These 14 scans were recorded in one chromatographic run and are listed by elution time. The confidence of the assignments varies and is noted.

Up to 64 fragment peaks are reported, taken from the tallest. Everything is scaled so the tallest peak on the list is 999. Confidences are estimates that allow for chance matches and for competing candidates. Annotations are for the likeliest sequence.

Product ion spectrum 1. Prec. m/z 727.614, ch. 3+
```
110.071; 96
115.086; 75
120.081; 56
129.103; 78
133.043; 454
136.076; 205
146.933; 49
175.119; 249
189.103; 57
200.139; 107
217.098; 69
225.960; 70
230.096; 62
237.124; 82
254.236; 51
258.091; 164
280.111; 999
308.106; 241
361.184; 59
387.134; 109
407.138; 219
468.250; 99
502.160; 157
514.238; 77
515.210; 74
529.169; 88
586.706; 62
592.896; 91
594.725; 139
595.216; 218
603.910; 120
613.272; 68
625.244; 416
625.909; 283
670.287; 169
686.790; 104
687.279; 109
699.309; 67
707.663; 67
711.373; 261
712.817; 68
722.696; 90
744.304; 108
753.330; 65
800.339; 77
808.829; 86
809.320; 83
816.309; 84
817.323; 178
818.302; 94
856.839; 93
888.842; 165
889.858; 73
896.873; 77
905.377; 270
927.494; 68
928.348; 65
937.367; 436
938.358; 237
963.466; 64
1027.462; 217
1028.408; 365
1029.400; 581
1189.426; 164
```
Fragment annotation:
a2	280.111
a1	133.043
y16^2	937.367
y16^3	625.244
y1	175.119
b2	308.106
y9	1027.462
y7	817.323
y6	670.287
y15^2	888.842
internal-PC[Carbamidomethyl]EN[Deamidated]	502.160
internal-PC[Carbamidomethyl]E	387.134
y13^2	744.304
y12^2	686.790
Imm-H	110.071
y15-64^2	856.839
y15^3	592.896
y14^2	808.829
y9^2	514.238
y5	613.272
y7-64	753.330
y9-64	963.466
y4-17^2	230.096
y3	361.184
Imm-F	120.081
Suggested sequence: C[Carbamidomethyl]FPC[Carbamidomethyl]EN[Deamidated]GQC[Carbamidomethyl]PLM[Oxidation]GHDADR (98%)
Theoretical neutral mass: 2179.8180 Da
Neutral mass: 2179.820 Da

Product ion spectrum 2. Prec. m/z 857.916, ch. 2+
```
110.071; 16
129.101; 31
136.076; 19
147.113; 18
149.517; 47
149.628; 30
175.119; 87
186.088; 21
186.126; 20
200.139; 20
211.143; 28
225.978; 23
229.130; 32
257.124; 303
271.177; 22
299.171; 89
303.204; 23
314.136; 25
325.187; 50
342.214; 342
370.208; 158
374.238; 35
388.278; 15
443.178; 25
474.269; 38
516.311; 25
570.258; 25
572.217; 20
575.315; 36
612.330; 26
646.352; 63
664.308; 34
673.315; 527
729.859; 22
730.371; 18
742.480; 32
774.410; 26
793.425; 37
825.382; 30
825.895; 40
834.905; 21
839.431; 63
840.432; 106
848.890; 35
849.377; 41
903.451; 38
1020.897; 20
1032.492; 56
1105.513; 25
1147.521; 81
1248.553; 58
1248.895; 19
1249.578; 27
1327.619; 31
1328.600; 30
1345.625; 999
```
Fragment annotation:
y12	1345.625
y12^2	673.315
a5	342.214
b4	257.124
b5	370.208
internal-AGGI	299.171
y1	175.119
y10	1147.521
y6	646.352
y9	1032.492
internal-GGIP	325.187
y4	474.269
y8	903.451
y5	575.315
y12-18^2	664.308
a4	229.130
y12-18	1327.619
y12-17	1328.600
internal-IP	211.143
y7	774.410
internal-PTD	314.136
internal-PTDE	443.178
y13^2	729.859
internal-AGG	186.088
internal-PTDEE	572.217
Suggested sequence: AAGGIPTDEEQATGLER (99%)
Theoretical neutral mass: 1713.8170 Da
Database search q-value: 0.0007
Neutral mass: 1713.817 Da
Termini: one end was not made by the enzyme

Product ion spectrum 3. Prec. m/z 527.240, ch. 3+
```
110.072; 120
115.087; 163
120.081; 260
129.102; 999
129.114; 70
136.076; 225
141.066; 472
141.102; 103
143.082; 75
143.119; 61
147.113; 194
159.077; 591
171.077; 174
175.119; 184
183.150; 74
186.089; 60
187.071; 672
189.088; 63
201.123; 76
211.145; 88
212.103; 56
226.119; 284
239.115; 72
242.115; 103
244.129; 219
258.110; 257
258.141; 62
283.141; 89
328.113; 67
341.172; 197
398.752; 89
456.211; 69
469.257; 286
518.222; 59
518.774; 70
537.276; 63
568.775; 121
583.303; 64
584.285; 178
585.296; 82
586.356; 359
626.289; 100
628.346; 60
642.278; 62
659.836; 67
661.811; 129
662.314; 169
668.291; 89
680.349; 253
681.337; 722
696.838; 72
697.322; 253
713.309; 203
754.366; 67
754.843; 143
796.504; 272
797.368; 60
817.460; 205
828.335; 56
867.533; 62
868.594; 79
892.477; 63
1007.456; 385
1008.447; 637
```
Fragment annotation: no ion series assigned
Suggested sequence: no reliable match
Neutral mass: 1578.698 Da

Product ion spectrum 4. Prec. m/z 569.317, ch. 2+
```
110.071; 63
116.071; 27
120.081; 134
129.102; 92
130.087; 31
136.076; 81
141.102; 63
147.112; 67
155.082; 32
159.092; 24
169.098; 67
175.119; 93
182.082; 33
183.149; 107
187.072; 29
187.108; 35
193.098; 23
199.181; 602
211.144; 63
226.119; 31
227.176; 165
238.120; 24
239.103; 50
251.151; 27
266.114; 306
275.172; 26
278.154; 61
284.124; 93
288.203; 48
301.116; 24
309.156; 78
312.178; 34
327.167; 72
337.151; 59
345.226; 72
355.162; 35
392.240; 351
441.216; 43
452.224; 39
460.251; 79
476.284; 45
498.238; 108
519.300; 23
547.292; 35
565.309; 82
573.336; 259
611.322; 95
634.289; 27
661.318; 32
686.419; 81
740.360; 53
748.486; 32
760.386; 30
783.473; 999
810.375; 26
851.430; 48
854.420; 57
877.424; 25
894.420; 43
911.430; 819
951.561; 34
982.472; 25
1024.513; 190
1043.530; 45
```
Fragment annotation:
y7	783.473
internal-II-28	199.181
y7^2	392.240
b3-18	266.114
y5	573.336
internal-II	227.176
internal-PI-28	183.149
y1	175.119
b3	284.124
y6	686.419
y4	460.251
a4	327.167
y3	345.226
internal-PA	169.098
internal-PI	211.144
internal-PA-28	141.102
b4-18	337.151
y9^2	476.284
b6-18	547.292
b4	355.162
y9	951.561
internal-GP	155.082
internal-GPA	226.119
b2	187.072
Suggested sequence: EGPAPIIDAVR (99%)
Theoretical neutral mass: 1136.6190 Da
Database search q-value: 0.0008
Neutral mass: 1136.619 Da
Termini: one end was not made by the enzyme

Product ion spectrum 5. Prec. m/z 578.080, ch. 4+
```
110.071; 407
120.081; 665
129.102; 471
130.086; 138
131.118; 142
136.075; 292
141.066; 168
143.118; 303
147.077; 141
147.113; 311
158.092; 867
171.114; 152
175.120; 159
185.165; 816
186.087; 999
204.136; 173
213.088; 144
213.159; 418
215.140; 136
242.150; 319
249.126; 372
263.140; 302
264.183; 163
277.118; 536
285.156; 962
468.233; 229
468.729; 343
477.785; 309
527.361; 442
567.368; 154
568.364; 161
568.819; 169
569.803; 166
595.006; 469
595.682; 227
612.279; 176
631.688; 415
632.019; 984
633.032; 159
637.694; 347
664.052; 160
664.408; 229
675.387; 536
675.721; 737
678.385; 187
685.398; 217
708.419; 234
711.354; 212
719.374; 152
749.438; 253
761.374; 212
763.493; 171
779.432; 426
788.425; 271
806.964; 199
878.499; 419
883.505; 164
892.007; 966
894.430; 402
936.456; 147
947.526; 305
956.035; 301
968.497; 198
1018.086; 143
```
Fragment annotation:
b2	186.087
y16^2	892.007
b3	285.156
a2	158.092
internal-VI-28	185.165
y18^3+i	675.721
y18^3	675.387
y1-18	129.102
y16^3	595.006
y5	527.361
internal-VI	213.159
Imm-H	110.071
y17^3	637.694
internal-IQ	242.150
y1	147.113
y17-17^2	947.526
internal-AV-28	143.118
y17^2	956.035
y13^2	749.438
y19^3	708.419
y6	664.408
y12^2	685.398
y14^2	806.964
b7-18	678.385
y2	204.136
y7	763.493
y16-17^2	883.505
y5^2	264.183
internal-AV	171.114
y1-17	130.086
Suggested sequence: NAVIQGLDKPHC[Carbamidomethyl]LVVHPLLGK with an M+1 precursor (99%)
Theoretical neutral mass: 2307.2885 Da
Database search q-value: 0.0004
Neutral mass: 2308.291 Da (M+1 peak)

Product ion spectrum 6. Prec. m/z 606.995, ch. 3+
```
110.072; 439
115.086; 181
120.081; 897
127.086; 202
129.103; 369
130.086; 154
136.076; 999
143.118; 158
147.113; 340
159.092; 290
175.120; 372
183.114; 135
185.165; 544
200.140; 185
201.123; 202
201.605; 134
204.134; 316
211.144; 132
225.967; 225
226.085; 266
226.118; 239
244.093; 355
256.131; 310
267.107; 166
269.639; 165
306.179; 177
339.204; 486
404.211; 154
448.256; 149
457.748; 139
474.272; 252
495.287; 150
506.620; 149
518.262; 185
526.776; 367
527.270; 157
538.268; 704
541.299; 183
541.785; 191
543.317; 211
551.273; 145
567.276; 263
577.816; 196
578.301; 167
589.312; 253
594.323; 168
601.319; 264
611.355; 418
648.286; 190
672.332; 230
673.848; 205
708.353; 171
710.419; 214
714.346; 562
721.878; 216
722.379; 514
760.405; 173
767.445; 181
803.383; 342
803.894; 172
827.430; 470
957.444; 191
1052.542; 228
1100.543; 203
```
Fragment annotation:
Imm-Y	136.076
Imm-F	120.081
y6	714.346
internal-PLQ	339.204
y7	827.430
b5	611.355
y1-18	129.103
y9^2	526.776
y1	147.113
y2	204.134
b2-17	256.131
p-17^3	601.319
y5	567.276
y9	1052.542
b6	710.419
y9-17^2	518.262
b7	767.445
b5^2	306.179
b5-17	594.323
y4	404.211
y1-17	130.086
Suggested sequence: [Carbamidomethyl]-SKPLQVGPQLFYAEGK (70%) / other (30%)
Neutral mass: 1817.963 Da

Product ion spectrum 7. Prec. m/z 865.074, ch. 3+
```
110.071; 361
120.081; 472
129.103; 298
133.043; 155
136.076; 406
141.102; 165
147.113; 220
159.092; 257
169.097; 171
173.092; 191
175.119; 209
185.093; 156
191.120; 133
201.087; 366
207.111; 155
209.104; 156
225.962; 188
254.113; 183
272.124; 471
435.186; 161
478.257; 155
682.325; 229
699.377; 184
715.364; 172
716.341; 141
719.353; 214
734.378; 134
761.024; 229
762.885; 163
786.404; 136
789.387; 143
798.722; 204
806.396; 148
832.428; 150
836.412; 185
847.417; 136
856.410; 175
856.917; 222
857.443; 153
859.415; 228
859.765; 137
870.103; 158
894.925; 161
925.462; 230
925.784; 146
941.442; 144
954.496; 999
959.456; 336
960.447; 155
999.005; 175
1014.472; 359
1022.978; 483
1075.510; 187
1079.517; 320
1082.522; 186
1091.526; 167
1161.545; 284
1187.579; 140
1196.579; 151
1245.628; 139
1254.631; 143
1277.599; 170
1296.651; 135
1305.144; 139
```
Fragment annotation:
y17^2	1022.978
b3	272.124
Imm-Y	136.076
b2	201.087
y18^2	1079.517
y1-18	129.103
y8	925.462
y1	147.113
a2	173.092
b3-18	254.113
b4	435.186
y20^2	1196.579
Suggested sequence: AEAYIQEEQYEEAIKDYETAAK with an M+1 precursor (85%) / other (15%)
Theoretical neutral mass: 2591.1915 Da
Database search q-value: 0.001
Neutral mass: 2592.200 Da (M+1 peak)

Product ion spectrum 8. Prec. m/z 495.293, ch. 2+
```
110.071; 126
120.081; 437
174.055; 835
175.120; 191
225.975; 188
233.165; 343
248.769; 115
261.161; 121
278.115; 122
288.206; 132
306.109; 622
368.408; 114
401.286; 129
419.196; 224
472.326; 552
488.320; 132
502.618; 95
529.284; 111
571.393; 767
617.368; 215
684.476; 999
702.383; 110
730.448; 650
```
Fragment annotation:
y6	684.476
y5	571.393
b2	306.109
y4	472.326
b3	419.196
y1	175.120
y2	288.206
y3	401.286
a2	278.115
b6	702.383
Suggested sequence: SW[Dioxidation]LVALLR (90%)
Theoretical neutral mass: 988.5706 Da
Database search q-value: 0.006
Neutral mass: 988.571 Da

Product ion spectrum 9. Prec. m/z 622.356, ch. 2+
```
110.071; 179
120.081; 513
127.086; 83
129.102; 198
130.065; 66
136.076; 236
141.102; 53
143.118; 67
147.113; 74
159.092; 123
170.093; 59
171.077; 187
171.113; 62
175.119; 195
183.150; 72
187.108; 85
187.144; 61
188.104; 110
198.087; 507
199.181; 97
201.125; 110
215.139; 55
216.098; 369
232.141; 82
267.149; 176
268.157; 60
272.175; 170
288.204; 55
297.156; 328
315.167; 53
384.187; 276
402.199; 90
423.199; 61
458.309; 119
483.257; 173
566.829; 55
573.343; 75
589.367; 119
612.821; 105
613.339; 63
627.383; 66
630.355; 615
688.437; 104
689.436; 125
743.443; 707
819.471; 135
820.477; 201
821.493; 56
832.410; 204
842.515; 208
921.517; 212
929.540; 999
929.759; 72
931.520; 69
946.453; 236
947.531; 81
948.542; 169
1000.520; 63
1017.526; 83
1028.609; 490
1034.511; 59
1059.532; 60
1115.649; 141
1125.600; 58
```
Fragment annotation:
y9	929.540
y7	743.443
y6	630.355
b2-18	198.087
y10	1028.609
b2	216.098
b3-18	297.156
b4-18	384.187
y8	842.515
y1	175.119
b5-18	483.257
y11	1115.649
y4	458.309
a2	188.104
b4	402.199
internal-SV	187.108
y2	232.141
y5	573.343
internal-LG-28	143.118
internal-LG	171.113
b3	315.167
Suggested sequence: [Carbamidomethyl]-ASVSVLGDILGR (85%) / other (15%)
Theoretical neutral mass: 1242.6932 Da
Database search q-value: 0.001
Neutral mass: 1242.697 Da

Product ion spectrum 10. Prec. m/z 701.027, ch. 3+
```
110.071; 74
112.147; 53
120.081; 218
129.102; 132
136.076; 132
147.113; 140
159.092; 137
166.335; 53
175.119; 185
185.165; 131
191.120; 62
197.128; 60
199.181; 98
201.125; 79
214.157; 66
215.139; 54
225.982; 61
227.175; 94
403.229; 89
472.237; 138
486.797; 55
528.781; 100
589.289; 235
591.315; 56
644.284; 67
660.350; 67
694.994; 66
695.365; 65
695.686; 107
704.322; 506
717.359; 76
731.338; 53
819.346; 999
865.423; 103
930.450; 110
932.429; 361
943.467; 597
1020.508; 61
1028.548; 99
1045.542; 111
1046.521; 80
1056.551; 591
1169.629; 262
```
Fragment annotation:
y7	819.346
b8	943.467
b9	1056.551
y6	704.322
y8	932.429
b10	1169.629
y5	589.289
Imm-F	120.081
y1	175.119
b8^2	472.237
Imm-Y	136.076
a2	185.165
b9^2	528.781
a9	1028.548
internal-IL-28	199.181
internal-IL	227.175
y3	403.229
Imm-H	110.071
b5	660.350
Suggested sequence: IVYHFGPEILLDN[Deamidated]GEIDR (99%)
Theoretical neutral mass: 2100.0528 Da
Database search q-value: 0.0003
Species: Scophthalmus maximus
Neutral mass: 2100.059 Da

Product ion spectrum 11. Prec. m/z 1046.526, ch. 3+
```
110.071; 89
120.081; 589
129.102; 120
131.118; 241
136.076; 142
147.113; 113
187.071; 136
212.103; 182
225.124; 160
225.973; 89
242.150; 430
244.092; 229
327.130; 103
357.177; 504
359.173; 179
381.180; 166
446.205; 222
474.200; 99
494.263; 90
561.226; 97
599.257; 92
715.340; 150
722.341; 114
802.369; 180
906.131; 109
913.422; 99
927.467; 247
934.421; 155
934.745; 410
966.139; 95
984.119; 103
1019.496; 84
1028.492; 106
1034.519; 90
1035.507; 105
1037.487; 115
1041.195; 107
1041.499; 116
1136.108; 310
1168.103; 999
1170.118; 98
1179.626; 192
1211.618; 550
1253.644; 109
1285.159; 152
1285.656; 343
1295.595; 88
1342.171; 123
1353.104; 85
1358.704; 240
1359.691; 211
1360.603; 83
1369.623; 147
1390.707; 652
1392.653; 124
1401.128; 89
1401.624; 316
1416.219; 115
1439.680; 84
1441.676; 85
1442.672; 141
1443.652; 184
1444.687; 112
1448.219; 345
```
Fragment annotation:
y21^2	1168.103
y25^2	1390.707
Imm-F	120.081
y22^2	1211.618
b3	357.177
b2	242.150
y26^2	1448.219
y23^2+i	1285.656
y21-64^2	1136.108
y25^3	927.467
y25-64^2	1358.704
internal-QD	244.092
internal-PNFS	446.205
internal-PN	212.103
b7	802.369
internal-PNF	359.173
y3	381.180
b2-17	225.124
y23^2	1285.159
b6	715.340
Imm-Y	136.076
y24^2	1342.171
y1-18	129.102
y26-64^2	1416.219
y1	147.113
internal-DPN	327.130
internal-DPNF	474.200
y18^2	1034.519
y4	494.263
Suggested sequence: LQDPNFSPGLVVLQVGDRDDSNLYISM[Oxidation]K with an M+1 precursor (90%)
Theoretical neutral mass: 3135.5547 Da
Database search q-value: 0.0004
Neutral mass: 3136.556 Da (M+1 peak)

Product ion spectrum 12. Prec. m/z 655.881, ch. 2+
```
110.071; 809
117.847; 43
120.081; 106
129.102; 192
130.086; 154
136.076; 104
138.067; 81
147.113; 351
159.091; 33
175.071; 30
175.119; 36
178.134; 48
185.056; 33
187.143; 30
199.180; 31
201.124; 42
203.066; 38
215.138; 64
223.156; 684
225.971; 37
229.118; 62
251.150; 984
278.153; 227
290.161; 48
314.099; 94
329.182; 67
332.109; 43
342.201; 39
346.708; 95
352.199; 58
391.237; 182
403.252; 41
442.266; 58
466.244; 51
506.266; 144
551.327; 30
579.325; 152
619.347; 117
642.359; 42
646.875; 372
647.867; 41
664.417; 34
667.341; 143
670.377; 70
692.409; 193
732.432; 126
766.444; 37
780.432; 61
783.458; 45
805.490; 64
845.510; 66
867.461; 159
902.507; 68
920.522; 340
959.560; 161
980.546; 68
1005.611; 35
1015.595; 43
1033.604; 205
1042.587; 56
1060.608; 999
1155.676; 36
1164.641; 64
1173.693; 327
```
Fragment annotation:
y9	1060.608
b2	251.150
Imm-H	110.071
a2	223.156
p-18^2	646.875
y1	147.113
b8	920.522
y10	1173.693
y2	278.153
b9	1033.604
b6	692.409
y1-18	129.102
y3	391.237
y8	959.560
y1-17	130.086
b5	579.325
y4	506.266
y6	732.432
y5	619.347
b6^2	346.708
b8-18	902.507
internal-LTN	329.182
y7	845.510
b7	805.490
b10	1164.641
internal-LT	215.138
internal-LD	229.118
internal-LTNL	442.266
b3	352.199
y9-18	1042.587
b4	466.244
b9-18	1015.595
internal-LD-28	201.124
b7^2	403.252
internal-LLD	342.201
y10-18	1155.676
a9	1005.611
a6	664.417
internal-LT-28	187.143
a5	551.327
Suggested sequence: HLTNLLLDLMK (99%)
Theoretical neutral mass: 1309.7428 Da
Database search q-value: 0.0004
Neutral mass: 1309.747 Da
Termini: one end was not made by the enzyme

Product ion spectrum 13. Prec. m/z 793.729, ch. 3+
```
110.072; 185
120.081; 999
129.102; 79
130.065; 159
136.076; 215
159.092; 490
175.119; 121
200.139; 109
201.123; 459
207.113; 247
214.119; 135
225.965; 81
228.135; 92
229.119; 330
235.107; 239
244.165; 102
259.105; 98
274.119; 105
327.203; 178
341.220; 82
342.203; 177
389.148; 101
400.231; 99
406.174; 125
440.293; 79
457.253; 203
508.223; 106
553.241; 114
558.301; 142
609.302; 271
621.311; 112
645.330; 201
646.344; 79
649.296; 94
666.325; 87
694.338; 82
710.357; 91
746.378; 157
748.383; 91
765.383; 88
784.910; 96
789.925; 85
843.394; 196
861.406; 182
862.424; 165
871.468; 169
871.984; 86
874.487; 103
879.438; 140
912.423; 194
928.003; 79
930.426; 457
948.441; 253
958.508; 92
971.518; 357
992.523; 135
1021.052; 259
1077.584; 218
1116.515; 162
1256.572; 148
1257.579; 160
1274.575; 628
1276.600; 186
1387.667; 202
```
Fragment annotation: no ion series assigned
Suggested sequence: unknown
Neutral mass: 2378.165 Da

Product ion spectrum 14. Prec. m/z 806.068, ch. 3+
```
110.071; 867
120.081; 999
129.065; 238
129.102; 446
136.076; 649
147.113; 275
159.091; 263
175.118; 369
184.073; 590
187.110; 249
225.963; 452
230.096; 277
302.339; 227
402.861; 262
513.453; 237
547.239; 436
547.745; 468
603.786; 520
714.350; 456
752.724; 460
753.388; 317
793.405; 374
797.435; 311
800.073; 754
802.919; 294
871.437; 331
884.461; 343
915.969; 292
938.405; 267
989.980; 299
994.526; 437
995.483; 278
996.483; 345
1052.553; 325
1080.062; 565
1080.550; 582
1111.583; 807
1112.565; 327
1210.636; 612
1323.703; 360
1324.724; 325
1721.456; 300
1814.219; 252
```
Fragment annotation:
Imm-F	120.081
Imm-H	110.071
y9	1111.583
p-18^3	800.073
Imm-Y	136.076
y10	1210.636
y19^2	1080.062
b11^2	603.786
b10^2+i	547.745
y5	714.350
y1-18	129.102
b10^2	547.239
b15-18^2	793.405
y8-17+i	996.483
y7	884.461
b17^2	915.969
y8-17	995.483
a2	230.096
y1	147.113
b9-18	938.405
Suggested sequence: C[Carbamidomethyl]PGN[Deamidated]GQELVHLVVQAVQFYEK (80%) / C[Carbamidomethyl]PGNGQ[Deamidated]ELVHLVVQAVQFYEK (10%)
Too few site-determining ions to place the modification firmly.
Neutral mass: 2415.182 Da

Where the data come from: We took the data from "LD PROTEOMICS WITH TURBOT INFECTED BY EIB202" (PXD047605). Sampled organism(s): Scophthalmus maximus. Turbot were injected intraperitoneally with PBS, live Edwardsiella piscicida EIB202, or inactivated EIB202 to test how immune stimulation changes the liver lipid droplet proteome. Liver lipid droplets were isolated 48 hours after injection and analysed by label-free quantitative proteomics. Conditions of this sample: material: liver lipid droplets; time: 48 hours post-injection; treatment: PBS injection (control). Proteins were proteolysed with trypsin. Mass spectrometer: Q Exactive HF. Fragmentation method: HCD.